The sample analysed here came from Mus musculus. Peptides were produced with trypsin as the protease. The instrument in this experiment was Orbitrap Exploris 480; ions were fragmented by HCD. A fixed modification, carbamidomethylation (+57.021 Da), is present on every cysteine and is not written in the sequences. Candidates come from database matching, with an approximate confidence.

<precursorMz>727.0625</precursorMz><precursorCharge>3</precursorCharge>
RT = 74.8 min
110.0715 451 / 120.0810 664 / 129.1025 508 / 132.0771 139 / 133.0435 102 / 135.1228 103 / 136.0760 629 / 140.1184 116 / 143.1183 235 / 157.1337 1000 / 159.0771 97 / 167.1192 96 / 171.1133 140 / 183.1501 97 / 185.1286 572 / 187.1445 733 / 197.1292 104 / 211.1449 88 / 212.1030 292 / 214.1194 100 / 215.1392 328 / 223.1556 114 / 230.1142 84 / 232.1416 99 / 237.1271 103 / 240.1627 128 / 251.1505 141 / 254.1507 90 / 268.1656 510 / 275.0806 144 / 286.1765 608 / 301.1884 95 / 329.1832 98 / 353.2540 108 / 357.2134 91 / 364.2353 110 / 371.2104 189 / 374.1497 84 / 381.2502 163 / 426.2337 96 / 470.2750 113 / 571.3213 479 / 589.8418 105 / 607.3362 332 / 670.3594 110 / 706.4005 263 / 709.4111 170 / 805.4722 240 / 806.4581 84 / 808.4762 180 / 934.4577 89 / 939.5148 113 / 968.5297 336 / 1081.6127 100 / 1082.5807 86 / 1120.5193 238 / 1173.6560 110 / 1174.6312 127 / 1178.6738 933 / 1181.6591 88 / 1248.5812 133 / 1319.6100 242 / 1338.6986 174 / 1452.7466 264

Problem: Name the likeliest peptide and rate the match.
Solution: AITIASAVNCPLYVVHVMSK[Label:13C(6)] (confident, 99%)

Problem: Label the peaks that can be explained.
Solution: 240.1627 y2, 371.2104 y3, 470.2750 y4, 607.3362 y5, 706.4005 y6, 805.4722 y7, 968.5297 y8, 1081.6127 y9, 1178.6738 y10, 589.8418 y10^2, 1338.6986 y11, 1452.7466 y12, 185.1286 b2, 286.1765 b3, 135.1228 y1-H2O, 167.1192 b2-H2O, 268.1656 b3-H2O, 381.2502 b4-H2O, 157.1337 a2, 143.1183 internal AV-CO, 159.0771 internal AS, 171.1133 internal AV, 183.1501 internal PL-CO, 187.1445 internal IT-CO, 197.1292 internal IT-H2O, 211.1449 internal PL, 212.1030 internal ASA-H2O, 214.1194 internal VN, 215.1392 internal IT, 230.1142 internal ASA, 275.0806 internal NC, 329.1832 internal ASAV, 374.1497 internal VNC, 110.0715 imm. H, 133.0435 imm. C(cam), 136.0760 imm. Y

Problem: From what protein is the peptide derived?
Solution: Dihydropyrimidinase (Dpys, Q9EQF5), residues 233 to 252.

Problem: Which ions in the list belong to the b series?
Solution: b2 and b3.